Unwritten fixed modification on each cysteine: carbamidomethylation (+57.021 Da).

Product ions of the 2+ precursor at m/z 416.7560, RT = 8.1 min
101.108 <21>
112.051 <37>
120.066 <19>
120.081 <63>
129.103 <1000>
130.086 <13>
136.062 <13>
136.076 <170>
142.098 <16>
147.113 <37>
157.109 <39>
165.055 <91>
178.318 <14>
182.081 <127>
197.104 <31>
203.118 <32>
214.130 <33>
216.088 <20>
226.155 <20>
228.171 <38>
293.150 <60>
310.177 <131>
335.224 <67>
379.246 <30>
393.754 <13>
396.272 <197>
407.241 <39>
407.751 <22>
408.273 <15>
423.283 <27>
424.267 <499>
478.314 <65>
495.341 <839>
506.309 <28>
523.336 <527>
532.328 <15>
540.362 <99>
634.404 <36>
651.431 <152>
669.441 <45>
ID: RGPLVKY (99%)
PTMs: none | Molecular formula: C39H65N11O9 | Calculated mass: 831.4967 Da | Mass error: +0.9 ppm | Bonds covered: 4 of 6 | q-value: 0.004 | Protein match: Galectin-3-binding protein (LGALS3BP, Q08380) | Protein positions: 436-442 | Precursor neutral mass: 831.497 Da | Peptide ends: one end was not made by the enzyme | Order not fixed by the main ion series: R1-G2, P3-L4
Ion assignments: 182.081 -> y1 +Y; 310.177 -> y2 +K; 214.130 -> b2 +RG; 424.267 -> b4 +PL; 523.336 -> b5 +V; 651.431 -> b6 +K; 293.150 -> y2-NH3; 197.104 -> b2-NH3; 407.241 -> b4-NH3; 506.309 -> b5-NH3; 634.404 -> b6-NH3; 396.272 -> a4; 495.341 -> a5; 407.751 -> parent-H2O^2; 101.108 -> Imm-K; 136.076 -> Imm-Y

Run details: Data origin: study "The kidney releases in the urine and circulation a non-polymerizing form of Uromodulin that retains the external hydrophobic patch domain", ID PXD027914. Origin (species): Homo sapiens. Sample details: method: Orbitrap Fusion Lumos, chymotrypsin digest, EThcD. Digestion enzyme: chymotrypsin. The peptide ions were fragmented by HCD.